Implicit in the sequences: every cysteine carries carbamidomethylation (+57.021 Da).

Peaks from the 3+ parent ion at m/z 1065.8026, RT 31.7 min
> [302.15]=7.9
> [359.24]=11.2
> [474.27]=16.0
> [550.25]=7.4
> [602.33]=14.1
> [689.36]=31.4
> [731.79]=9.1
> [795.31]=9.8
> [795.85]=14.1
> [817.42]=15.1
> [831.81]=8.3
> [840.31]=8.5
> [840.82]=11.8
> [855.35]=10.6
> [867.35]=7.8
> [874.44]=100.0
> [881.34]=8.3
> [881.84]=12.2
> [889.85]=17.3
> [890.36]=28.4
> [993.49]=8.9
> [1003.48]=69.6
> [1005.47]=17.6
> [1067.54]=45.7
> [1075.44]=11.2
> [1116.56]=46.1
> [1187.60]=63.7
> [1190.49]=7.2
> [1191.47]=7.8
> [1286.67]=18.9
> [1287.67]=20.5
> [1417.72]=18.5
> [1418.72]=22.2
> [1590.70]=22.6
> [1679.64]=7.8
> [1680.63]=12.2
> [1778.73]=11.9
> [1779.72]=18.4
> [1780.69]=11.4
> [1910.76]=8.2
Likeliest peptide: IGYTDSSMGYDGNTCGVMVAIEGQSQDIAR, 99%
Modifications: only the fixed ones
Molecular formula: C131H207N37O50S3
Error: -3.0 ppm
Matched intensity: 63%
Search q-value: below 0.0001
Source protein: S-adenosylmethionine synthase (metK, Q1CY83)
Order not fixed by the main ion series: I1-D5, S6-M8, G9-Y10, D11-G16, I28-R30
Annotated peaks:
internal MVA 302.15
y3+ 359.24
y4+ 474.27
b5+ 550.25
y5+ 602.33
y6+ 689.36
y7+ 817.42
b8+ 855.35
y8+ 874.44
y9+ 1003.48
b10+ 1075.44
y10+ 1116.56
y11+ 1187.60
y12+ 1286.67
y12+ iso1 1287.67
y13+ 1417.72
y13+ iso1 1418.72
b16+ 1679.64
b16+ iso1 1680.63

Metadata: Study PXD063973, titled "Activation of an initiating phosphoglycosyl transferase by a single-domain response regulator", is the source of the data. organism=Myxococcus xanthus DK 1622. The sample: strain: DK1622 background; material: cells. For digestion, trypsin was used. Data were collected with HCD fragmentation on Orbitrap Exploris 480.